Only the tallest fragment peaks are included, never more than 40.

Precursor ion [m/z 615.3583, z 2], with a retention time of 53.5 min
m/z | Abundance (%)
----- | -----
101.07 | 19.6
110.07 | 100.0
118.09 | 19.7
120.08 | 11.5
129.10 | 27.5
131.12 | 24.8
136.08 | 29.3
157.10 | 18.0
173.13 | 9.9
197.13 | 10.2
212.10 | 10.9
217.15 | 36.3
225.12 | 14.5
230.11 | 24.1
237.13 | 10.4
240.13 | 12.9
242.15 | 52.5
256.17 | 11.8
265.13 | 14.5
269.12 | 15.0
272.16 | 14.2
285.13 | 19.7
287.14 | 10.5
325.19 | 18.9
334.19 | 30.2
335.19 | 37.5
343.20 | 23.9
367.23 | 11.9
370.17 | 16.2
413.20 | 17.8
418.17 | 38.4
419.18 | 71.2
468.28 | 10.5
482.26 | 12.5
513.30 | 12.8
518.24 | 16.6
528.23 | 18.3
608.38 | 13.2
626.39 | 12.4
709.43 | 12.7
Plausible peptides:
  LQTLGLTQGTVV (confidence 0.99)
Chemical formula: C54H96N14O18
Calculated monoisotopic mass: 1228.7027 Da
Precursor mass error: -0.5 ppm
Explained intensity: 31%
Cleavages seen: 6 of 11
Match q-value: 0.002
Observed mass: 1228.702 Da
Fragment annotation:
imm Q	101.07
y1	118.09
y2	217.15
b2-NH3	225.12
b2	242.15
TQG-H2O internal	269.12
TLG internal	272.16
TQG internal	287.14
b3-H2O	325.19
b3	343.20
b5	513.30
b6-H2O	608.38
b6	626.39
b7-H2O	709.43

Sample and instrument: The proteins underwent trypsin digestion. These are HCD spectra.